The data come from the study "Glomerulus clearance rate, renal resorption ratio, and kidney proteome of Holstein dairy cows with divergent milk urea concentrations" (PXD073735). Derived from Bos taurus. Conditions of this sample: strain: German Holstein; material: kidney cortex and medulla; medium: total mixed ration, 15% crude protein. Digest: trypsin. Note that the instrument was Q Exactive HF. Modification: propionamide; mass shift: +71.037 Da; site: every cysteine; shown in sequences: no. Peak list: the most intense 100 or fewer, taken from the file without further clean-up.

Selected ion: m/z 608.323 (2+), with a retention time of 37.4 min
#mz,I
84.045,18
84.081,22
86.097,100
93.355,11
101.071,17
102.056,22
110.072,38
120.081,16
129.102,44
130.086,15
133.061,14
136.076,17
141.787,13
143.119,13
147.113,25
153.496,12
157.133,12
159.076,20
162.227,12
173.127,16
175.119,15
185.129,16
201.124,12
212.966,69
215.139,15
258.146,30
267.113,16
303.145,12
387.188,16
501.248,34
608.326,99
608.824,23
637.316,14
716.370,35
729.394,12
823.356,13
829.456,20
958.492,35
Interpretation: TGVELSKPTHF - 99%
Molecular formula: C55H86N14O17; Calculated monoisotopic mass: 1214.6295 Da; Matched intensity: 47%; Cleavages seen: 6 of 10
Assignments:
84.045 E-H2O immonium
84.081 K-NH3 immonium
86.097 L/I immonium
102.056 E immonium
110.072 H immonium
120.081 F immonium
159.076 b2
173.127 int. LS-CO
201.124 int. LS
258.146 b3
303.145 y2
387.188 b4
501.248 y4
716.370 y6
829.456 y7
958.492 y8